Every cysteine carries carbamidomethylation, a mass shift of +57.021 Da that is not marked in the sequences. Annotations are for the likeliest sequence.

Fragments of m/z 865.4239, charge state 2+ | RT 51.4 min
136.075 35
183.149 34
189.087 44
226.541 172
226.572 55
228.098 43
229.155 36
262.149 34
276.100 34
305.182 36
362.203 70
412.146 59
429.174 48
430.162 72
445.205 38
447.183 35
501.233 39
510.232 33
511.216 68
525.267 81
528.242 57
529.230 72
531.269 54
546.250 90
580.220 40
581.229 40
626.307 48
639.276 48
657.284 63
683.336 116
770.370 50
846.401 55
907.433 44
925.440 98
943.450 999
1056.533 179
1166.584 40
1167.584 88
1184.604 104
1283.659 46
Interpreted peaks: {"305.182": "y3", "362.203": "y4", "525.267": "y5", "626.307": "y6", "683.336": "y7", "846.401": "y8", "943.450": "y9", "1056.533": "y10", "1184.604": "y11", "1283.659": "y12", "189.087": "b2", "447.183": "b5", "546.250": "b6", "925.440": "y9-H2O", "1166.584": "y11-H2O", "228.098": "b3-H2O", "429.174": "b5-H2O", "430.162": "b5-NH3", "528.242": "b6-H2O", "529.230": "b6-NH3", "657.284": "b7-NH3", "770.370": "b8-NH3", "639.276": "internal PYGTYG", "136.075": "imm(Y)"}
Call: TSGSNVQIPYGTYGTGK (0.99)
Modified residues: none; Formula: C75H116N20O27; Share of listed intensity explained: 74%; Cleavages seen: 11 of 16; Organism: Fervidobacterium changbaicum; Measured neutral mass: 1728.833 Da; Residues the ladder does not order: T1-S2, G3-N5, T15-K17

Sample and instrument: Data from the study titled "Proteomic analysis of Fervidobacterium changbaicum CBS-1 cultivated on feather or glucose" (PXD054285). The sample was taken from Fervidobacterium changbaicum. Sample details: strain: CBS-1; genome: CP026721. The protein sample was treated with trypsin for digestion. For these measurements the instrument was Orbitrap Exploris 480.